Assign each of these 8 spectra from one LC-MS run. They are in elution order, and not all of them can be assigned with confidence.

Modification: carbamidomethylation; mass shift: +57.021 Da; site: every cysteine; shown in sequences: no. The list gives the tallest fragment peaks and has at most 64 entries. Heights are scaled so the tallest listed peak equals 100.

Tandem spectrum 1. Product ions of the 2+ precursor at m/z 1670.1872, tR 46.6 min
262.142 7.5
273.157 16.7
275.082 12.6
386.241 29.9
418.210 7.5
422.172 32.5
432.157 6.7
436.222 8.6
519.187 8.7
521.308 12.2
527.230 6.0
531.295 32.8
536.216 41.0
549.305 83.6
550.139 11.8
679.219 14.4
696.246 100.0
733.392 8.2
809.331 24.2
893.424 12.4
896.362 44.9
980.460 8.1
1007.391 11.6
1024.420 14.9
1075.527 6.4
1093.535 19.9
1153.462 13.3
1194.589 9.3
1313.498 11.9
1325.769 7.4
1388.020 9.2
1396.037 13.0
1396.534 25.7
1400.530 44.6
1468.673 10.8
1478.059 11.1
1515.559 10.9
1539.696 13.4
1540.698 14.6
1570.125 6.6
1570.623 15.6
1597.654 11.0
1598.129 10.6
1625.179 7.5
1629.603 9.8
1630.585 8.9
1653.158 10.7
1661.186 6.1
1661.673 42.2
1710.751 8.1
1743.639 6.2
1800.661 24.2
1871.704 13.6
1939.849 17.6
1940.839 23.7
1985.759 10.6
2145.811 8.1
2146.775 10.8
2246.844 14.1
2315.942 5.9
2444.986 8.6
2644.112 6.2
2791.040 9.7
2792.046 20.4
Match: ISGIYPSCSITCNAGKN[Deamidated]DSCEQSICNCDK (0.40); or ISGIYPSCSITCN[Deamidated]AGKNDSCEQSICNCDK (0.40)
The fragments leave the site open.
Assigned peaks (first sequence):
262.142 7.5 "y2"
273.157 16.7 "?"
275.082 12.6 "int(CN)"
386.241 29.9 "?"
418.210 7.5 "?"
422.172 32.5 "y3"
432.157 6.7 "int(PSCS)"
436.222 8.6 "?"
519.187 8.7 "y4-NH3"
521.308 12.2 "?"
527.230 6.0 "?"
531.295 32.8 "?"
536.216 41.0 "y4"
549.305 83.6 "?"
550.139 11.8 "int(CNCD)"
679.219 14.4 "y5-NH3"
696.246 100.0 "y5"
733.392 8.2 "?"
809.331 24.2 "y6"
893.424 12.4 "?"
896.362 44.9 "y7"
980.460 8.1 "?"
1007.391 11.6 "y8-NH3"
1024.420 14.9 "y8"
1075.527 6.4 "?"
1093.535 19.9 "?"
1153.462 13.3 "y9"
1194.589 9.3 "?"
1313.498 11.9 "y10"
1325.769 7.4 "?"
1388.020 9.2 "?"
1396.037 13.0 "?"
1396.534 25.7 "?"
1400.530 44.6 "y11"
1468.673 10.8 "?"
1478.059 11.1 "?"
1515.559 10.9 "y12"
1539.696 13.4 "?"
1540.698 14.6 "?"
1570.125 6.6 "y27++"
1570.623 15.6 "y27++ isotope"
1597.654 11.0 "?"
1598.129 10.6 "?"
1625.179 7.5 "?"
1629.603 9.8 "?"
1630.585 8.9 "y13"
1653.158 10.7 "?"
1661.186 6.1 "precursor-H2O++"
1661.673 42.2 "precursor-NH3++"
1710.751 8.1 "?"
1743.639 6.2 "?"
1800.661 24.2 "?"
1871.704 13.6 "?"
1939.849 17.6 "b18"
1940.839 23.7 "b18 isotope"
1985.759 10.6 "?"
2145.811 8.1 "?"
2146.775 10.8 "?"
2246.844 14.1 "?"
2315.942 5.9 "b21"
2444.986 8.6 "?"
2644.112 6.2 "b24"
2791.040 9.7 "?"
2792.046 20.4 "?"

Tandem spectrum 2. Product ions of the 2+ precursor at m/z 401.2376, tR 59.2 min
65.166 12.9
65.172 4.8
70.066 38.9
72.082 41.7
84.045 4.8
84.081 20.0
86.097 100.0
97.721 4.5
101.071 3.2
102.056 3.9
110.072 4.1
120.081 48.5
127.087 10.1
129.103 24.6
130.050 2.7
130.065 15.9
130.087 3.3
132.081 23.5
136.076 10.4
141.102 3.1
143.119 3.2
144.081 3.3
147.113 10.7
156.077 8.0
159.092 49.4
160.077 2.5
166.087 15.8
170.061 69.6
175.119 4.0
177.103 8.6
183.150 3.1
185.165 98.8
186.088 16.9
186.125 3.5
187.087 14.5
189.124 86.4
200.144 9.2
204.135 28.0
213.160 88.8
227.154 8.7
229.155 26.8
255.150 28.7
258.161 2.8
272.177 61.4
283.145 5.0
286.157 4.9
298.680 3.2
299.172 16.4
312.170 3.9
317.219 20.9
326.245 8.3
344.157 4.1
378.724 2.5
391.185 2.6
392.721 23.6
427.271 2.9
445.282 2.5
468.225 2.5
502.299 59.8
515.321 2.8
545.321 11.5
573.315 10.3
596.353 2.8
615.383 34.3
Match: WIGQLGK (0.99)
Intensity explained: 37% | Cleavage: one end was not made by the enzyme
Assigned peaks:
65.166 12.9 "?"
65.172 4.8 "?"
70.066 38.9 "?"
72.082 41.7 "?"
84.045 4.8 "Imm-Q-NH3"
84.081 20.0 "Imm-K-NH3"
86.097 100.0 "Imm-L/I"
97.721 4.5 "?"
101.071 3.2 "Imm-Q"
102.056 3.9 "?"
110.072 4.1 "?"
120.081 48.5 "?"
127.087 10.1 "?"
129.103 24.6 "y1-H2O"
130.050 2.7 "?"
130.065 15.9 "?"
130.087 3.3 "y1-NH3"
132.081 23.5 "?"
136.076 10.4 "?"
141.102 3.1 "?"
143.119 3.2 "?"
144.081 3.3 "?"
147.113 10.7 "y1"
156.077 8.0 "?"
159.092 49.4 "Imm-W"
160.077 2.5 "?"
166.087 15.8 "?"
170.061 69.6 "?"
175.119 4.0 "?"
177.103 8.6 "?"
183.150 3.1 "?"
185.165 98.8 "?"
186.088 16.9 "?"
186.125 3.5 "y2-H2O"
187.087 14.5 "?"
189.124 86.4 "?"
200.144 9.2 "?"
204.135 28.0 "y2"
213.160 88.8 "?"
227.154 8.7 "?"
229.155 26.8 "?"
255.150 28.7 "?"
258.161 2.8 "?"
272.177 61.4 "a2"
283.145 5.0 "?"
286.157 4.9 "?"
298.680 3.2 "?"
299.172 16.4 "int(IGQ)"
312.170 3.9 "?"
317.219 20.9 "y3"
326.245 8.3 "?"
344.157 4.1 "?"
378.724 2.5 "?"
391.185 2.6 "?"
392.721 23.6 "precursor-NH3++"
427.271 2.9 "?"
445.282 2.5 "y4"
468.225 2.5 "b4-NH3"
502.299 59.8 "y5"
515.321 2.8 "?"
545.321 11.5 "?"
573.315 10.3 "?"
596.353 2.8 "?"
615.383 34.3 "y6"

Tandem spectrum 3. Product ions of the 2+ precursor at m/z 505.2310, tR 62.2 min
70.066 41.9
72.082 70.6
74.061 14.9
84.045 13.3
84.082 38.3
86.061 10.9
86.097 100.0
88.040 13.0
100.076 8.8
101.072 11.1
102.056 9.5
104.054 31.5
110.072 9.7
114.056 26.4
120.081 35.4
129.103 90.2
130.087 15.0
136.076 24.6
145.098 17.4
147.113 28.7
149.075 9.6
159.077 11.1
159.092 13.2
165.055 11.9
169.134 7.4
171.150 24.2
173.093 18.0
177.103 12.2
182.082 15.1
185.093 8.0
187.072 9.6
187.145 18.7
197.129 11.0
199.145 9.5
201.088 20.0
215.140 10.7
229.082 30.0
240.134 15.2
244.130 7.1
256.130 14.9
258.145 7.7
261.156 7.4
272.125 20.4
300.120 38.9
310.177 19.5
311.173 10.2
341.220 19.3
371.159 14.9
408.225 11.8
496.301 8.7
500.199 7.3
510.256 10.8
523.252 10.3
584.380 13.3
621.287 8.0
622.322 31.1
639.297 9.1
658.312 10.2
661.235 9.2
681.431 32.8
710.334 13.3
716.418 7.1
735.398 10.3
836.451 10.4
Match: SPDAEYEAK (0.98)
Intensity explained: 33% | Cleavage: one end was not made by the enzyme
Assigned peaks:
70.066 41.9 "Imm-P"
72.082 70.6 "?"
74.061 14.9 "?"
84.045 13.3 "Imm-E-H2O"
84.082 38.3 "Imm-K-NH3"
86.061 10.9 "?"
86.097 100.0 "?"
88.040 13.0 "Imm-D"
100.076 8.8 "?"
101.072 11.1 "?"
102.056 9.5 "Imm-E"
104.054 31.5 "?"
110.072 9.7 "?"
114.056 26.4 "?"
120.081 35.4 "?"
129.103 90.2 "y1-H2O"
130.087 15.0 "y1-NH3"
136.076 24.6 "Imm-Y"
145.098 17.4 "?"
147.113 28.7 "y1"
149.075 9.6 "?"
159.077 11.1 "?"
159.092 13.2 "?"
165.055 11.9 "?"
169.134 7.4 "?"
171.150 24.2 "?"
173.093 18.0 "?"
177.103 12.2 "?"
182.082 15.1 "?"
185.093 8.0 "b2"
187.072 9.6 "?"
187.145 18.7 "?"
197.129 11.0 "?"
199.145 9.5 "?"
201.088 20.0 "?"
215.140 10.7 "?"
229.082 30.0 "?"
240.134 15.2 "?"
244.130 7.1 "?"
256.130 14.9 "?"
258.145 7.7 "?"
261.156 7.4 "?"
272.125 20.4 "a3"
300.120 38.9 "b3"
310.177 19.5 "?"
311.173 10.2 "?"
341.220 19.3 "?"
371.159 14.9 "b4"
408.225 11.8 "?"
496.301 8.7 "?"
500.199 7.3 "b5"
510.256 10.8 "y4"
523.252 10.3 "?"
584.380 13.3 "?"
621.287 8.0 "y5-H2O"
622.322 31.1 "?"
639.297 9.1 "y5"
658.312 10.2 "?"
661.235 9.2 "?"
681.431 32.8 "?"
710.334 13.3 "y6"
716.418 7.1 "?"
735.398 10.3 "?"
836.451 10.4 "?"

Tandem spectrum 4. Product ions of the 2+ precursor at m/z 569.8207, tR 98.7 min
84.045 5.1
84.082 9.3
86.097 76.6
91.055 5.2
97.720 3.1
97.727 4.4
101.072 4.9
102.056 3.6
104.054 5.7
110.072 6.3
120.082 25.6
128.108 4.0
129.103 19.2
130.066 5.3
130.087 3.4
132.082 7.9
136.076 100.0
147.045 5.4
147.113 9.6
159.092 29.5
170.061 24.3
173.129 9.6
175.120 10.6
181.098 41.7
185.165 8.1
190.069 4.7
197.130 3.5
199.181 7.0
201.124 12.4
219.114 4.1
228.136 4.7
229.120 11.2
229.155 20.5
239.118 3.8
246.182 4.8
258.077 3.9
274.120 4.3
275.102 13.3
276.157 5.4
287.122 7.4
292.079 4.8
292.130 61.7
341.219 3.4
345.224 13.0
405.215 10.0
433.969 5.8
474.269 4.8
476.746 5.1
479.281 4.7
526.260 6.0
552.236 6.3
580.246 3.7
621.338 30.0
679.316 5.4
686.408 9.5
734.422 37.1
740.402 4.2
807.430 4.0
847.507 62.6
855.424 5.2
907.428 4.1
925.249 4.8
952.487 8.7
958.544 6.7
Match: YQIIFEGIR (0.99)
Intensity explained: 56% | Cleavage: one end was not made by the enzyme
Assigned peaks:
84.045 5.1 "Imm-E-H2O"
84.082 9.3 "?"
86.097 76.6 "Imm-L/I"
91.055 5.2 "?"
97.720 3.1 "?"
97.727 4.4 "?"
101.072 4.9 "Imm-Q"
102.056 3.6 "Imm-E"
104.054 5.7 "?"
110.072 6.3 "?"
120.082 25.6 "Imm-F"
128.108 4.0 "?"
129.103 19.2 "?"
130.066 5.3 "?"
130.087 3.4 "?"
132.082 7.9 "?"
136.076 100.0 "Imm-Y"
147.045 5.4 "?"
147.113 9.6 "?"
159.092 29.5 "?"
170.061 24.3 "?"
173.129 9.6 "?"
175.120 10.6 "y1"
181.098 41.7 "?"
185.165 8.1 "?"
190.069 4.7 "?"
197.130 3.5 "?"
199.181 7.0 "?"
201.124 12.4 "?"
219.114 4.1 "?"
228.136 4.7 "?"
229.120 11.2 "?"
229.155 20.5 "?"
239.118 3.8 "?"
246.182 4.8 "?"
258.077 3.9 "?"
274.120 4.3 "b2-H2O"
275.102 13.3 "b2-NH3"
276.157 5.4 "?"
287.122 7.4 "?"
292.079 4.8 "?"
292.130 61.7 "b2"
341.219 3.4 "?"
345.224 13.0 "y3"
405.215 10.0 "b3"
433.969 5.8 "?"
474.269 4.8 "y4"
476.746 5.1 "?"
479.281 4.7 "y8-H2O++"
526.260 6.0 "?"
552.236 6.3 "?"
580.246 3.7 "?"
621.338 30.0 "y5"
679.316 5.4 "?"
686.408 9.5 "?"
734.422 37.1 "y6"
740.402 4.2 "?"
807.430 4.0 "?"
847.507 62.6 "y7"
855.424 5.2 "?"
907.428 4.1 "?"
925.249 4.8 "?"
952.487 8.7 "?"
958.544 6.7 "y8-NH3"

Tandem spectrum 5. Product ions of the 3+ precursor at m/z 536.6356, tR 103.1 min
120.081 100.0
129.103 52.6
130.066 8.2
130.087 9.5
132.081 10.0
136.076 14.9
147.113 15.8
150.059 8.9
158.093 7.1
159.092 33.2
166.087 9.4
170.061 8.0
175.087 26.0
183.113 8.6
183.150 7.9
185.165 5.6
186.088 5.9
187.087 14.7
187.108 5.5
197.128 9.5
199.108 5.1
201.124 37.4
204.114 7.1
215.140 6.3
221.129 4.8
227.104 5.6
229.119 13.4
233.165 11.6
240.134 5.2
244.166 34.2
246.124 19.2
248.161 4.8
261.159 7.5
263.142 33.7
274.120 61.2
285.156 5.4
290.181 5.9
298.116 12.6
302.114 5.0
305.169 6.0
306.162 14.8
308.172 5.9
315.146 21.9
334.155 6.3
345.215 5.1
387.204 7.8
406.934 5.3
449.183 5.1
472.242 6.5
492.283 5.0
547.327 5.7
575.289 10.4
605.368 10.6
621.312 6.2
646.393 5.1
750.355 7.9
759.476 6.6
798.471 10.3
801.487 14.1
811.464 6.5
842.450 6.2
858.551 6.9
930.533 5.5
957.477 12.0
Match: FWDVKEPVIFTPK isolated at M+2 (0.99)
Intensity explained: 37%
Assigned peaks:
120.081 100.0 "Imm-F"
129.103 52.6 "y1-H2O"
130.066 8.2 "?"
130.087 9.5 "y1-NH3"
132.081 10.0 "?"
136.076 14.9 "?"
147.113 15.8 "y1"
150.059 8.9 "?"
158.093 7.1 "?"
159.092 33.2 "Imm-W"
166.087 9.4 "?"
170.061 8.0 "?"
175.087 26.0 "?"
183.113 8.6 "?"
183.150 7.9 "?"
185.165 5.6 "?"
186.088 5.9 "?"
187.087 14.7 "?"
187.108 5.5 "?"
197.128 9.5 "?"
199.108 5.1 "?"
201.124 37.4 "?"
204.114 7.1 "?"
215.140 6.3 "?"
221.129 4.8 "?"
227.104 5.6 "?"
229.119 13.4 "?"
233.165 11.6 "?"
240.134 5.2 "?"
244.166 34.2 "y2"
246.124 19.2 "?"
248.161 4.8 "?"
261.159 7.5 "?"
263.142 33.7 "?"
274.120 61.2 "?"
285.156 5.4 "?"
290.181 5.9 "?"
298.116 12.6 "?"
302.114 5.0 "?"
305.169 6.0 "?"
306.162 14.8 "a2"
308.172 5.9 "?"
315.146 21.9 "?"
334.155 6.3 "b2"
345.215 5.1 "y3"
387.204 7.8 "?"
406.934 5.3 "?"
449.183 5.1 "b3"
472.242 6.5 "int(DVKE)"
492.283 5.0 "y4"
547.327 5.7 "?"
575.289 10.4 "?"
605.368 10.6 "y5"
621.312 6.2 "?"
646.393 5.1 "?"
750.355 7.9 "?"
759.476 6.6 "?"
798.471 10.3 "?"
801.487 14.1 "y7"
811.464 6.5 "?"
842.450 6.2 "?"
858.551 6.9 "?"
930.533 5.5 "y8"
957.477 12.0 "?"

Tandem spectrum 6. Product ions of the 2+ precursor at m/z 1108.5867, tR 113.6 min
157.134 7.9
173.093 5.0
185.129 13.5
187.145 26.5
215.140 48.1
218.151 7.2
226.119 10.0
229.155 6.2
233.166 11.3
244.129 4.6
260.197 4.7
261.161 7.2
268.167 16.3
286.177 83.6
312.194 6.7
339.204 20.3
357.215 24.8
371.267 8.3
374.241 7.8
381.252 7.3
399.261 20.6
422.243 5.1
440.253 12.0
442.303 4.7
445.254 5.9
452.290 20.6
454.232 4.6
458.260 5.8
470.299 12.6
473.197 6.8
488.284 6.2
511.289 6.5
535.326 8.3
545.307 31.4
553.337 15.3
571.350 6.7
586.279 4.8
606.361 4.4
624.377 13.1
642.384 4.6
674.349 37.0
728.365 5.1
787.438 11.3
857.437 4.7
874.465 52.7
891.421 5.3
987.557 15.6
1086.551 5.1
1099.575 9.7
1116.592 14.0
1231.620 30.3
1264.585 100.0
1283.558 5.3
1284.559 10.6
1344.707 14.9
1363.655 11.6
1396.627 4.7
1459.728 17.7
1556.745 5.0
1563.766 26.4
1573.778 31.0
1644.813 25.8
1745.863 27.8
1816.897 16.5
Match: LHKDYITIDDELQNVRSR isolated at M+1 (0.55)
Assigned peaks:
157.134 7.9 "?"
173.093 5.0 "?"
185.129 13.5 "?"
187.145 26.5 "?"
215.140 48.1 "?"
218.151 7.2 "?"
226.119 10.0 "?"
229.155 6.2 "?"
233.166 11.3 "?"
244.129 4.6 "?"
260.197 4.7 "?"
261.161 7.2 "?"
268.167 16.3 "?"
286.177 83.6 "?"
312.194 6.7 "?"
339.204 20.3 "?"
357.215 24.8 "?"
371.267 8.3 "?"
374.241 7.8 "?"
381.252 7.3 "?"
399.261 20.6 "?"
422.243 5.1 "?"
440.253 12.0 "?"
442.303 4.7 "?"
445.254 5.9 "?"
452.290 20.6 "?"
454.232 4.6 "?"
458.260 5.8 "?"
470.299 12.6 "?"
473.197 6.8 "?"
488.284 6.2 "?"
511.289 6.5 "?"
535.326 8.3 "?"
545.307 31.4 "?"
553.337 15.3 "?"
571.350 6.7 "?"
586.279 4.8 "?"
606.361 4.4 "?"
624.377 13.1 "?"
642.384 4.6 "?"
674.349 37.0 "?"
728.365 5.1 "?"
787.438 11.3 "?"
857.437 4.7 "?"
874.465 52.7 "?"
891.421 5.3 "?"
987.557 15.6 "?"
1086.551 5.1 "?"
1099.575 9.7 "b9"
1116.592 14.0 "y9"
1231.620 30.3 "y10"
1264.585 100.0 "?"
1283.558 5.3 "?"
1284.559 10.6 "?"
1344.707 14.9 "y11"
1363.655 11.6 "?"
1396.627 4.7 "?"
1459.728 17.7 "?"
1556.745 5.0 "?"
1563.766 26.4 "?"
1573.778 31.0 "?"
1644.813 25.8 "?"
1745.863 27.8 "?"
1816.897 16.5 "?"

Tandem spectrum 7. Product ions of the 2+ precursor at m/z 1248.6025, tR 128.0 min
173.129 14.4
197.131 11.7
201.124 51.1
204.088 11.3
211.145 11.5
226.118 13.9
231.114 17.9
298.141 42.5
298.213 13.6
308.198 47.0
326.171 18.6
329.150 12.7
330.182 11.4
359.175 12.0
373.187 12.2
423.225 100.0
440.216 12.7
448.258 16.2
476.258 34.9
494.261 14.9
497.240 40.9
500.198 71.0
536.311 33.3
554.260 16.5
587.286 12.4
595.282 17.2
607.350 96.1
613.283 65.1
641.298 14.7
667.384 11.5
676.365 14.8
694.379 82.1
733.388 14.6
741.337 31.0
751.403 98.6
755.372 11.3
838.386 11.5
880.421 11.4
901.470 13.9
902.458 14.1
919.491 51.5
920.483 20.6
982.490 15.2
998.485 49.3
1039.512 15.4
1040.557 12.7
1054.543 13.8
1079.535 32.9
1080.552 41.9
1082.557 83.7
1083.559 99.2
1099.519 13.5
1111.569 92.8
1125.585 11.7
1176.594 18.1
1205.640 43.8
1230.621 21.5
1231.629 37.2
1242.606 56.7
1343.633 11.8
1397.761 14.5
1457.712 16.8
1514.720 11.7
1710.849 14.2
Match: SDPAEIQKEIMTNGPVEGAFTVY (0.90)
Intensity explained: 28% | Cleavage: one end was not made by the enzyme
Assigned peaks:
173.129 14.4 "?"
197.131 11.7 "?"
201.124 51.1 "?"
204.088 11.3 "?"
211.145 11.5 "?"
226.118 13.9 "?"
231.114 17.9 "?"
298.141 42.5 "int(PAE)"
298.213 13.6 "?"
308.198 47.0 "?"
326.171 18.6 "int(PVE)"
329.150 12.7 "?"
330.182 11.4 "?"
359.175 12.0 "?"
373.187 12.2 "?"
423.225 100.0 "?"
440.216 12.7 "?"
448.258 16.2 "?"
476.258 34.9 "?"
494.261 14.9 "?"
497.240 40.9 "?"
500.198 71.0 "b5"
536.311 33.3 "?"
554.260 16.5 "?"
587.286 12.4 "?"
595.282 17.2 "b6-H2O"
607.350 96.1 "?"
613.283 65.1 "b6"
641.298 14.7 "?"
667.384 11.5 "?"
676.365 14.8 "?"
694.379 82.1 "?"
733.388 14.6 "?"
741.337 31.0 "b7"
751.403 98.6 "?"
755.372 11.3 "?"
838.386 11.5 "?"
880.421 11.4 "?"
901.470 13.9 "?"
902.458 14.1 "?"
919.491 51.5 "?"
920.483 20.6 "?"
982.490 15.2 "y9"
998.485 49.3 "b9"
1039.512 15.4 "y10"
1040.557 12.7 "?"
1054.543 13.8 "?"
1079.535 32.9 "?"
1080.552 41.9 "?"
1082.557 83.7 "?"
1083.559 99.2 "?"
1099.519 13.5 "b21-H2O++"
1111.569 92.8 "b10"
1125.585 11.7 "?"
1176.594 18.1 "?"
1205.640 43.8 "?"
1230.621 21.5 "?"
1231.629 37.2 "?"
1242.606 56.7 "b11"
1343.633 11.8 "b12"
1397.761 14.5 "?"
1457.712 16.8 "b13"
1514.720 11.7 "b14"
1710.849 14.2 "b16"

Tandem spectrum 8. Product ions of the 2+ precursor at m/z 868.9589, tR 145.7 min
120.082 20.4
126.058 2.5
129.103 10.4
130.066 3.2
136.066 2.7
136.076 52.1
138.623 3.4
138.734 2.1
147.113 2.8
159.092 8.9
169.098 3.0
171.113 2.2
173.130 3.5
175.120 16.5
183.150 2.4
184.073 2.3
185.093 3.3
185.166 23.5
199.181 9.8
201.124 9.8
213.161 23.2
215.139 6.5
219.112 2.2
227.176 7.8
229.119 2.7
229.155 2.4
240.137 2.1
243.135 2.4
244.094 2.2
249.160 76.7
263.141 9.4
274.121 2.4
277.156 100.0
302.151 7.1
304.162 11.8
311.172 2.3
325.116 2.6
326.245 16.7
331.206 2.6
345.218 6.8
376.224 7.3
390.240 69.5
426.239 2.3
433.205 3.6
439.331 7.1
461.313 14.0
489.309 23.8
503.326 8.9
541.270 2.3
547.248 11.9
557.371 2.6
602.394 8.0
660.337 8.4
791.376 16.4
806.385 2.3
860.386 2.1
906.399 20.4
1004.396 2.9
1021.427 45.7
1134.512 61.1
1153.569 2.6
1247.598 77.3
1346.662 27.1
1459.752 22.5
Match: YILVLIDDMLNEER isolated at M+1 (0.99)
Intensity explained: 84%
Assigned peaks:
120.082 20.4 "?"
126.058 2.5 "?"
129.103 10.4 "?"
130.066 3.2 "?"
136.066 2.7 "?"
136.076 52.1 "Imm-Y"
138.623 3.4 "?"
138.734 2.1 "?"
147.113 2.8 "?"
159.092 8.9 "?"
169.098 3.0 "?"
171.113 2.2 "?"
173.130 3.5 "?"
175.120 16.5 "y1"
183.150 2.4 "?"
184.073 2.3 "?"
185.093 3.3 "?"
185.166 23.5 "int(LV-CO)"
199.181 9.8 "int(IL-CO)"
201.124 9.8 "int(ID-CO)"
213.161 23.2 "int(LV)"
215.139 6.5 "?"
219.112 2.2 "?"
227.176 7.8 "int(IL)"
229.119 2.7 "int(ID)"
229.155 2.4 "?"
240.137 2.1 "?"
243.135 2.4 "?"
244.094 2.2 "int(NE)"
249.160 76.7 "a2"
263.141 9.4 "?"
274.121 2.4 "?"
277.156 100.0 "b2"
302.151 7.1 "?"
304.162 11.8 "y2"
311.172 2.3 "?"
325.116 2.6 "?"
326.245 16.7 "int(ILV)"
331.206 2.6 "?"
345.218 6.8 "?"
376.224 7.3 "?"
390.240 69.5 "b3"
426.239 2.3 "?"
433.205 3.6 "y3"
439.331 7.1 "int(ILVL)"
461.313 14.0 "a4"
489.309 23.8 "b4"
503.326 8.9 "?"
541.270 2.3 "?"
547.248 11.9 "y4"
557.371 2.6 "?"
602.394 8.0 "b5"
660.337 8.4 "y5"
791.376 16.4 "y6"
806.385 2.3 "?"
860.386 2.1 "?"
906.399 20.4 "y7"
1004.396 2.9 "y8-NH3"
1021.427 45.7 "y8"
1134.512 61.1 "y9"
1153.569 2.6 "?"
1247.598 77.3 "y10"
1346.662 27.1 "y11"
1459.752 22.5 "y12"

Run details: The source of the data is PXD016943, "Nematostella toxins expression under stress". The specimen is from Nematostella vectensis. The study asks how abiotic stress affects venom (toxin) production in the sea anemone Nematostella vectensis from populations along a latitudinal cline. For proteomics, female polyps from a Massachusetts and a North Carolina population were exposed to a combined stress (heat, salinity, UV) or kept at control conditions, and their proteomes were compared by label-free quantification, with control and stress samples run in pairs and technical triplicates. Three female polyps per tube frozen in liquid nitrogen, lysed in 8 M urea/400 mM ammonium bicarbonate, centrifuged, BCA assay; 10 µg protein analysed by LC-MS/MS on Q Exactive Plus, label-free quantification, technical triplicates. Recorded for this sample: material: whole polyps (3 females pooled); strain: North Carolina population; treatment: control (20 °C, normal conditions). The peptides come from proteins digested with trypsin. Fragmentation type: HCD.